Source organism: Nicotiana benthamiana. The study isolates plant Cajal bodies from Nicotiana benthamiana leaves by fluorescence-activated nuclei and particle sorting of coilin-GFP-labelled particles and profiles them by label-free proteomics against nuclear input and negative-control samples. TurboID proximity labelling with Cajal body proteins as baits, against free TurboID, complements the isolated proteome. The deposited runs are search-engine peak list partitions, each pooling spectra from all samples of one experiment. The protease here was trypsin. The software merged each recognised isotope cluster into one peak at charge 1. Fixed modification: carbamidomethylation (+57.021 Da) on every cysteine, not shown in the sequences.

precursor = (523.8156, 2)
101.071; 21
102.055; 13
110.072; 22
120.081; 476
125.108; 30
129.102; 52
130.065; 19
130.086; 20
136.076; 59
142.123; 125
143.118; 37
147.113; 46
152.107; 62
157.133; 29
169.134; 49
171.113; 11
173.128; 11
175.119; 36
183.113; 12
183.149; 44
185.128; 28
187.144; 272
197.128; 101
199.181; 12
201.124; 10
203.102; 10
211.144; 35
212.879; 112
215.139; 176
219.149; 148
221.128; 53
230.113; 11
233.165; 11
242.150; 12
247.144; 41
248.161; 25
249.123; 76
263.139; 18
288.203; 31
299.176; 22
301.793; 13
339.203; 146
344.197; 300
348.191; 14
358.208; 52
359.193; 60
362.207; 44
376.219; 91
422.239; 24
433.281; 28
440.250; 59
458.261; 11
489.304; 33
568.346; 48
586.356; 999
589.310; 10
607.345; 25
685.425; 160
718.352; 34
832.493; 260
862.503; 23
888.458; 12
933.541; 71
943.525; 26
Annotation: 101.071 imm Q, 120.081 imm F, 129.102 y1-H2O, 130.086 y1-NH3, 147.113 y1, 183.149 internal PI-CO, 187.144 a2, 197.128 b2-H2O, 211.144 internal PI, 215.139 b2, 219.149 internal FV-CO, 221.128 internal TF-CO, 230.113 internal QT, 242.150 internal IQ, 247.144 internal FV, 248.161 y2, 249.123 internal TF, 339.203 internal PIQ, 344.197 b3-H2O, 348.191 internal TFV, 358.208 y3-H2O, 359.193 y3-NH3, 362.207 b3, 376.219 y3, 440.250 internal PIQT, 489.304 y4, 568.346 y5-H2O, 586.356 y5, 685.425 y6, 832.493 y7, 933.541 y8
Likeliest peptide: LTFVPIQTK, probability 0.99
Mods: none | Chemical formula: C50H83N11O13 | Calculated mass: 1045.6172 Da | Intensity explained: 80% | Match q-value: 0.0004 | From protein: Probable Xaa-Pro aminopeptidase P (LOC107806320, A0A1S4BAN0) | Neutral mass: 1045.617 Da